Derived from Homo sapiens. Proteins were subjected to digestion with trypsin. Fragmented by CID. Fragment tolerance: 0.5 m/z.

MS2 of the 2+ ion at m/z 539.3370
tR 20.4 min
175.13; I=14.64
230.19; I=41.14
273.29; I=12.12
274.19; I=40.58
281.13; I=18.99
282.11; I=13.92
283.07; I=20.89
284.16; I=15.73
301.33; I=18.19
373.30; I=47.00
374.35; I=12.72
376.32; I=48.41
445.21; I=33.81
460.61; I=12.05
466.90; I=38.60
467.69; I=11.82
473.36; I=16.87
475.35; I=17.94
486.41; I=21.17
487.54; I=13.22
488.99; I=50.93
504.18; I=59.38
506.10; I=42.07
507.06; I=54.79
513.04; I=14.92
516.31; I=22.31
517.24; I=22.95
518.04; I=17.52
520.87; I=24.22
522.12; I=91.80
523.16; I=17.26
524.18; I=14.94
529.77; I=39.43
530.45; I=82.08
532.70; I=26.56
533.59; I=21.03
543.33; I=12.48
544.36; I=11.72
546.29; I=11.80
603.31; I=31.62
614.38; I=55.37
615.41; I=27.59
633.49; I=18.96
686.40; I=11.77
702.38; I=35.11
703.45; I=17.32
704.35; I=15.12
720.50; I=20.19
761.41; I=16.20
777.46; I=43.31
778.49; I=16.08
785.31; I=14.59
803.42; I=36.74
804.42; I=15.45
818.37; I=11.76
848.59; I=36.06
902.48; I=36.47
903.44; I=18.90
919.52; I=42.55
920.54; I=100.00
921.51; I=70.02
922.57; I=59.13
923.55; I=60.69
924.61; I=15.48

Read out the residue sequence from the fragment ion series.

A neutral mass of 1076.659 Da follows from the precursor at m/z 539.3370 with charge 2+.

y ladder, starting at 19.018 for water plus a proton, read from the C-terminus:
y1 376.32: +357.30 = K(+229.16)
y2 475.35: +99.03 = V
y3 546.29: +70.94 = A
y4 633.49: +87.20 = S
y5 720.50: +87.01 = S
y6 777.46: +56.96 = G
The last y ion falls 300.21 short of MH+, which corresponds to A with the terminal +229.16

b series, reading in from the N-terminus, initial value a proton (1.007):
b1 301.33: +300.32 = A with the terminal +229.16
b3 445.21: +143.88 = maybe G + S; order not shown
b5 603.31: +158.10 = maybe A + S, or G + T; order not shown
b6 702.38: +99.07 = V
Step from the last b ion to MH+ less water: 357.28 = K(+229.16)

The peptide in the match is [TMT6plex]-AGSSAVK[TMT6plex], at 1076.660 Da by calculation.

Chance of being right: 99%
Fragment ions:
precursor-H2O++: 530.45
y1: 376.32
y6: 777.46
b6: 702.38
b3: 445.21
b5: 603.31
y5: 720.50
y4: 633.49
b1: 301.33
y2: 475.35
y6 iso1: 778.49
a1: 273.29
y3: 546.29